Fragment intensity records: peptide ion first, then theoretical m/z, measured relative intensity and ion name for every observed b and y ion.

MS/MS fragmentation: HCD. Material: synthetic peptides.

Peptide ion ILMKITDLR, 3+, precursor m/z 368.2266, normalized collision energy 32
'175.119','58' y1
'202.119','1' y3^2
'227.175','7' b2
'288.203','77' y2
'373.232','21' y6^2
'403.230','10' y3
'438.752','5' y7^2
'486.311','2' b4
'495.294','3' y8^2
'504.278','62' y4
'617.362','100' y5
'745.457','50' y6
'876.497','9' y7

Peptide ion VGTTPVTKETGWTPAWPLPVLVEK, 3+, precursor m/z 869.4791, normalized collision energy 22
'147.113','6' y1
'258.145','5' b3
'359.193','12' b4
'447.787','10' y8^2
'540.826','17' y9^2
'555.314','5' b6
'624.871','98' y11^2
'629.327','12' b12^2
'675.395','19' y12^2
'679.851','36' b13^2
'684.429','5' y6
'728.378','5' b14^2
'763.896','27' b15^2
'847.469','6' y15^2
'856.936','38' b16^2
'894.566','100' y8
'1080.645','18' y9
'1124.622','15' y20^2
'1248.735','47' y11
'1257.647','7' b12
'1358.695','30' b13

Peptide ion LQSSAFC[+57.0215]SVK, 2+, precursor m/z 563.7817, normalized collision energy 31
'147.113','17' y1
'242.150','48' b2
'246.181','3' y2
'329.182','6' b3
'333.213','6' y3
'493.244','9' y4
'507.240','5' y9^2
'640.312','10' y5
'711.349','9' y6
'798.381','17' y7
'885.413','100' y8
'1013.472','3' y9

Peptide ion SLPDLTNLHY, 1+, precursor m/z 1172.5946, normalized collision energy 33
'201.123','5' b2
'298.176','5' b3
'319.140','100' y2
'413.203','5' b4
'432.224','21' y3
'526.287','9' b5
'546.267','26' y4
'627.335','8' b6
'647.315','27' y5
'741.378','14' b7
'760.399','31' y6
'854.462','31' b8
'875.426','3' y7
'972.479','64' y8
'991.521','34' b9

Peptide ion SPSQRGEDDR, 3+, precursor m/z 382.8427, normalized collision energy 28
'175.119','14' y1
'185.092','8' b2
'290.146','30' y2
'374.173','4' y6^2
'400.183','4' b4
'405.173','1' y3
'429.191','1' b8^2
'438.202','11' y7^2
'481.718','100' y8^2
'486.704','9' b9^2
'530.244','32' y9^2
'591.237','3' y5

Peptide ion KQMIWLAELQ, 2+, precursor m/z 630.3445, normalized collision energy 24
'147.076','100' y1
'260.160','16' y2
'389.203','4' y3
'436.247','3' b7^2
'460.240','2' y4
'557.310','9' b9^2
'759.404','1' y6
'871.486','13' b7
'872.488','4' y7
'1000.528','8' b8
'1113.613','39' b9

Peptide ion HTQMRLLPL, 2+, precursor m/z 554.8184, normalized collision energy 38
'132.102','2' y1
'229.155','100' y2
'239.114','33' b2
'327.661','24' b5^2
'342.239','3' y3
'367.172','3' b3
'384.203','18' b6^2
'440.745','11' b7^2
'489.271','10' b8^2
'498.213','2' b4
'611.424','5' y5
'654.314','13' b5
'742.464','14' y6
'767.398','14' b6
'870.523','61' y7
'880.482','18' b7
'971.571','99' y8
'977.535','1' b8

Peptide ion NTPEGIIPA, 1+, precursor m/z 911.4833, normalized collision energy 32
'187.108','81' y2
'216.098','41' b2
'300.192','40' y3
'313.151','8' b3
'442.193','10' b4
'499.215','45' b5
'612.299','100' b6
'696.393','17' y7
'725.383','56' b7

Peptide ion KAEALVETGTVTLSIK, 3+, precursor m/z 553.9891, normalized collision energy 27
'147.113','13' y1
'200.139','3' b2
'260.197','8' y2
'306.689','7' b6^2
'329.182','4' b3
'330.718','5' y6^2
'347.229','17' y3
'371.211','10' b7^2
'381.242','6' y7^2
'400.219','10' b4
'409.753','2' y8^2
'421.735','12' b8^2
'450.245','2' b9^2
'460.277','7' y9^2
'460.313','14' y4
'500.769','5' b10^2
'513.303','100' b5
'561.361','74' y5
'600.827','3' b12^2
'612.372','95' b6
'660.429','43' y6
'741.414','69' b7
'761.477','36' y7
'818.498','60' y8
'842.462','12' b8
'899.483','10' b9
'919.546','40' y9
'1000.531','9' b10
'1048.589','13' y10

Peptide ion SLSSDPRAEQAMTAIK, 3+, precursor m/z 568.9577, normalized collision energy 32
'147.113','10' y1
'201.123','19' b2
'260.197','6' y2
'288.155','3' b3
'331.234','2' y3
'432.282','2' y4
'490.214','1' b5
'608.329','100' y11^2
'634.359','1' y6
'665.843','1' y12^2
'687.820','1' b13^2
'709.359','3' y13^2
'752.875','41' y14^2
'762.418','1' y7
'809.417','1' y15^2
'943.448','1' b9
'962.498','1' y9

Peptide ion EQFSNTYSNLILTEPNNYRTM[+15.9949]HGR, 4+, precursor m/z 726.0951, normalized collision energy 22
'258.108','6' b2
'405.177','1' b3
'421.200','2' y10^3
'464.214','1' y11^3
'492.209','1' b4
'497.897','1' y12^3
'535.591','7' y13^3
'573.286','5' y14^3
'606.252','1' b5
'631.296','42' y10^2
'678.006','2' y17^3
'695.818','18' y11^2
'707.299','5' b6
'732.360','2' y18^3
'746.341','67' y12^2
'802.884','100' y13^2
'833.068','2' y21^3
'859.426','42' y14^2
'870.363','2' b7
'882.091','3' y22^3
'915.968','4' y15^2
'957.395','1' b8
'972.989','2' y16^2
'1016.505','4' y17^2
'1071.438','7' b9
'1184.522','11' b10
'1297.606','2' b11

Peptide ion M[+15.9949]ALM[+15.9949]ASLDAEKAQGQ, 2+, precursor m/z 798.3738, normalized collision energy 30
'147.076','12' y1
'204.098','19' y2
'219.080','68' b2
'332.156','100' y3
'332.164','100' b3
'403.194','11' y4
'479.199','32' b4
'523.759','1' y10^2
'531.289','26' y5
'550.236','16' b5
'559.278','1' y11^2
'632.796','6' y12^2
'632.799','6' b12^2
'637.268','7' b6
'660.331','14' y6
'689.338','5' y13^2
'696.828','4' b13^2
'725.339','3' b14^2
'731.368','20' y7
'750.352','3' b7
'846.395','32' y8
'865.379','6' b8
'936.417','3' b9
'959.479','20' y9
'1046.511','35' y10
'1065.459','5' b10
'1117.548','35' y11
'1193.554','1' b11
'1264.584','26' y12
'1264.591','26' b12
'1377.668','5' y13
'1392.650','2' b13
'1448.705','1' y14
'1449.671','1' b14

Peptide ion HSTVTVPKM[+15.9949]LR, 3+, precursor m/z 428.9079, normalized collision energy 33
'175.119','41' y1
'225.098','30' b2
'263.635','6' b5^2
'282.170','4' y4^2
'288.203','7' y2
'326.146','10' b3
'330.697','100' y5^2
'425.214','36' b4
'435.238','21' y3
'526.262','55' b5
'563.333','28' y4
'574.329','6' y10^2
'625.330','15' b6
'660.386','100' y5
'759.455','7' y6
'860.502','6' y7

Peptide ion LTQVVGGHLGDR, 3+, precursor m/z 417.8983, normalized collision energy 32
'175.119','61' y1
'215.139','27' b2
'299.159','21' y5^2
'327.670','14' y6^2
'347.167','35' y3
'356.180','64' y7^2
'405.714','68' y8^2
'455.249','28' y9^2
'460.251','35' y4
'519.278','11' y10^2
'569.802','14' y11^2
'597.310','13' y5
'654.332','17' y6
'711.353','100' y7
'810.422','79' y8
'909.490','22' y9